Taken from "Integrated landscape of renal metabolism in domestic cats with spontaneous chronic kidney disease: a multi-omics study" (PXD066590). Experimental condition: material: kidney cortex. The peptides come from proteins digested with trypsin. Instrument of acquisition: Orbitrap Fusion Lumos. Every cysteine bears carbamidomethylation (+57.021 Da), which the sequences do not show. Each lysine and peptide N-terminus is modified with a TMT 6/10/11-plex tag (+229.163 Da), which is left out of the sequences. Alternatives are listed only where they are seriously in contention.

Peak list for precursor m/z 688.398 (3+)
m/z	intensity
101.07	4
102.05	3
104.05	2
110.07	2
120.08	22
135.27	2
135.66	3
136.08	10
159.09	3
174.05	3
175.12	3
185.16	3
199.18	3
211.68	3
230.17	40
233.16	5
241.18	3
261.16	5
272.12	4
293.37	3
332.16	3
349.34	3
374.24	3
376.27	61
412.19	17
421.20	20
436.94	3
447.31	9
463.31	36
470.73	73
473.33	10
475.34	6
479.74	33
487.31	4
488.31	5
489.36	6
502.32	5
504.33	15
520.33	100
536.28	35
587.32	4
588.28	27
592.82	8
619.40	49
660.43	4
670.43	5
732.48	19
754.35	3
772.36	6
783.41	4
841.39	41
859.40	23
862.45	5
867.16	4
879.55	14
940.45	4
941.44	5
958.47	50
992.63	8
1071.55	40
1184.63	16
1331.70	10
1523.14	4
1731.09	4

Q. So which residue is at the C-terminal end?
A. Residue: lysine (K).

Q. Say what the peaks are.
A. 376.27 [y1], 463.31 [y2], 520.33 [y3], 619.40 [y4], 732.48 [y5], 879.55 [y6], 992.63 [y7], 588.28 [b3], 772.36 [b5], 859.40 [b6], 958.47 [b7], 1071.55 [b8], 1184.63 [b9], 1331.70 [b10], 502.32 [y3-H2O], 488.31 [y7-NH3++], 754.35 [b5-H2O], 841.39 [b6-H2O], 940.45 [b7-H2O], 941.44 [b7-NH3], 233.16 [LF-CO internal], 261.16 [LF internal], 272.12 [PSS internal], 374.24 [LLF internal], 102.05 [E immonium], 120.08 [F immonium], 230.17 [intact tag]

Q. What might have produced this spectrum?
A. ENDPSSVLLFLVGSK - 99%

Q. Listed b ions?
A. b3, b5, b6, b7, b8, b9 and b10.

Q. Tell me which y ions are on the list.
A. y1, y2, y3, y4, y5, y6 and y7.

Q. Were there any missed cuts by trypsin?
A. None present.